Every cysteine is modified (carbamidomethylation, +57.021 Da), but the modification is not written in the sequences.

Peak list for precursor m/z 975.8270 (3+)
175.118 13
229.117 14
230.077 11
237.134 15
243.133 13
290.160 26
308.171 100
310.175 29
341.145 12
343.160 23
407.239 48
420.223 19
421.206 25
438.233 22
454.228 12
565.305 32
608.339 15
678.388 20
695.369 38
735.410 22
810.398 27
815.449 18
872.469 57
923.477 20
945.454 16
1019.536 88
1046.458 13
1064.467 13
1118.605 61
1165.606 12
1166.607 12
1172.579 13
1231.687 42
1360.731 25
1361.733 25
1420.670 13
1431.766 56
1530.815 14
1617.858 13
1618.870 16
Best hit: KNDLLLEESFHSSFLEILDSGIQYK (very likely)
Mods: none | Molecular formula: C133H205N31O43 | Mass error: -7.4 ppm | Intensity explained: 35% | Backbone bonds with an ion: 7 of 24 | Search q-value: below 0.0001 | Source protein: FAD dependent oxidoreductase (Fjoh_1858, A5FIT3) | Species: Flavobacterium johnsoniae
Ion assignments:
1019.536 y9-NH3
695.369 y6
310.175 y2
810.398 y7
421.206 y3-NH3
343.160 internal NDL
438.233 y3
923.477 y8
420.223 y3-H2O
608.339 y5
1172.579 b10-NH3
1166.607 y10 isotope
341.145 b3-NH3
1165.606 y10
454.228 b4-NH3

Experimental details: The sample was prepared from Flavobacterium johnsoniae UW101. Recorded for this sample: strain: UW101; material: soluble fraction; extract: SDS-PAGE gel bands, trypsin digest. enzyme=trypsin. Acquired on Orbitrap Fusion Lumos.